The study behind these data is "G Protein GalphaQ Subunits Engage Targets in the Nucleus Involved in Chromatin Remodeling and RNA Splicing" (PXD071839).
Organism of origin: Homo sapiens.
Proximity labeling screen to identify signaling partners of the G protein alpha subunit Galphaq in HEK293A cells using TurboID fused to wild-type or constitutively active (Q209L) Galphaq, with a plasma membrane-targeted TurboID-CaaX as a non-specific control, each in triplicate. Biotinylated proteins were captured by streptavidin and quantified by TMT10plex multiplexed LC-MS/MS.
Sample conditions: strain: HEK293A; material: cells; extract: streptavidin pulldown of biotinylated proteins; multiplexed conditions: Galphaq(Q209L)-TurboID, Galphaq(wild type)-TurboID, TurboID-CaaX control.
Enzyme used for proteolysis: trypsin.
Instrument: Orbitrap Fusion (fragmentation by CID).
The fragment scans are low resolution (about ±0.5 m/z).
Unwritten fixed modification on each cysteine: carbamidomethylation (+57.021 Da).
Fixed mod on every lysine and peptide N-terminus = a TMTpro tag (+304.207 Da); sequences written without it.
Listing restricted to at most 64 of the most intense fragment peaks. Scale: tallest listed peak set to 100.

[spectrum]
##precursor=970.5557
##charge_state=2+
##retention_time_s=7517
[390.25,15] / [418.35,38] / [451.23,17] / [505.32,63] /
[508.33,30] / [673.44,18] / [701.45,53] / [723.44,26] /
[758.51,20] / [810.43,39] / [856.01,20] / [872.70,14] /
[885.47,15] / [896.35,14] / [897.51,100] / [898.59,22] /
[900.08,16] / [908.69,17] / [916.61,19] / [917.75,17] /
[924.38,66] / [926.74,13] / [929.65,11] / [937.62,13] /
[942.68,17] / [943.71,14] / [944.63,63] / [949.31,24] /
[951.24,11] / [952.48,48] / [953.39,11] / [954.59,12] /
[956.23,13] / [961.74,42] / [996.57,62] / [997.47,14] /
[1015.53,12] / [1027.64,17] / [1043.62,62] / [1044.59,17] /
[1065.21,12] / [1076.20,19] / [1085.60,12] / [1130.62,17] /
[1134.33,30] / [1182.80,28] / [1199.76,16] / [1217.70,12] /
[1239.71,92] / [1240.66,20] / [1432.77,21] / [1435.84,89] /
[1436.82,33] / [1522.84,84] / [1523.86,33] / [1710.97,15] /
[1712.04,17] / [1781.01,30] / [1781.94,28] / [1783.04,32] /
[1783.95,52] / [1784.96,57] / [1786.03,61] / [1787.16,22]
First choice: LSPVGWVSSSQGK (confident)
Mass error: -2.9 ppm; Explained intensity: 60%; Bond coverage: 10 of 12; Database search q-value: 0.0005; Protein: Cdc42 effector protein 1 (CDC42EP1, Q00587); Position in protein: 18-30; Protein's organism: Homo sapiens; Neutral mass: 1939.097 Da; Order not fixed by the main ion series: P3-V4, S10-Q11
What each peak is:
m/z 451.23: y1
m/z 508.33: y2
m/z 723.44: y4
m/z 810.43: y5
m/z 897.51: y6
m/z 996.57: y7
m/z 1182.80: y8
m/z 1239.71: y9
m/z 1435.84: y11
m/z 1522.84: y12
m/z 418.35: b1
m/z 505.32: b2
m/z 701.45: b4
m/z 758.51: b5
m/z 944.63: b6
m/z 1043.62: b7
m/z 1130.62: b8
m/z 1217.70: b9
m/z 1432.77: b11
m/z 1199.76: b9-H2O
m/z 390.25: a1
m/z 673.44: a4
m/z 916.61: a6
m/z 961.74: precursor-H2O 2+
m/z 898.59: y6 iso1
m/z 997.47: y7 iso1
m/z 1044.59: b7 iso1
m/z 1240.66: y9 iso1
m/z 1436.82: y11 iso1
m/z 1523.86: y12 iso1